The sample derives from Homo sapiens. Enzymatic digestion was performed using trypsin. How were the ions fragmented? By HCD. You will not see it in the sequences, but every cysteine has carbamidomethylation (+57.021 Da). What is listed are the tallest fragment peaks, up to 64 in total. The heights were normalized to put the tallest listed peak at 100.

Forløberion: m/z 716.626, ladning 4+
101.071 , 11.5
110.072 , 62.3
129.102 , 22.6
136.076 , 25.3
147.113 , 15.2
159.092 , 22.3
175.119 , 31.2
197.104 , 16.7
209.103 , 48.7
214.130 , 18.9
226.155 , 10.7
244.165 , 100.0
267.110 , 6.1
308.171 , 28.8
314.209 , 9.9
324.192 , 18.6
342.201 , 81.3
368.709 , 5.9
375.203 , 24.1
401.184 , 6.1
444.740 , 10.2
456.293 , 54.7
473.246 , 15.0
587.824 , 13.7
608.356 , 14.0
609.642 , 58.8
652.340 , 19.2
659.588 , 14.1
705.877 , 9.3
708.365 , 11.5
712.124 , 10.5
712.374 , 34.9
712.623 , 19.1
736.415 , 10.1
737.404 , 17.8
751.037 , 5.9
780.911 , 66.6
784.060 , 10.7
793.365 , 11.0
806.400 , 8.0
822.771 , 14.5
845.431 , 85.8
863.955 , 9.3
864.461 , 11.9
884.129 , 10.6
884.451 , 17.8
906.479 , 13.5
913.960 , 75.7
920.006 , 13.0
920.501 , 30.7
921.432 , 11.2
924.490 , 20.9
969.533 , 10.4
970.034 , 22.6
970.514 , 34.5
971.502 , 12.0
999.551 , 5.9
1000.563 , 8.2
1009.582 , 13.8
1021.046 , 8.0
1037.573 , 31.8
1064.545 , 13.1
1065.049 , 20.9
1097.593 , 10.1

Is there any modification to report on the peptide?
None to report.

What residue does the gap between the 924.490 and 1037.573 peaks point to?
Gap of 113.083 observed, consistent with residue mass 113.084 for leucine or isoleucine (L/I).

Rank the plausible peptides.
GRPSPLQSTIHESYGRPEEQVLINR (confident)

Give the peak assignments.
101.071 immonium Q, 110.072 immonium H, 136.076 immonium Y, 175.119 y1, 197.104 b2-NH3, 214.130 b2, 267.110 int. HE, 368.709 b7²⁺, 587.824 b11²⁺, 608.356 b6, 609.642 y15³⁺, 652.340 b12²⁺, 712.124 prec-H2O⁴⁺, 712.374 prec-NH3⁴⁺, 712.623 prec-NH3⁴⁺ 13C, 736.415 b7, 737.404 y12²⁺, 780.911 y13²⁺, 806.400 b8-NH3, 822.771 y21³⁺, 845.431 y14²⁺, 884.129 y23³⁺, 906.479 b9-H2O, 913.960 y15²⁺, 924.490 b9, 970.514 y16²⁺, 1009.582 a10, 1021.046 y17²⁺, 1037.573 b10, 1064.545 y18²⁺, 1065.049 y18²⁺ 13C, 1097.593 y9

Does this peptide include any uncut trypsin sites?
Zero.

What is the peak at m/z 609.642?
Ion y15³⁺ is the peak at m/z 609.642: the last 15 residues (HESYGRPEEQVLINR), charge 3+.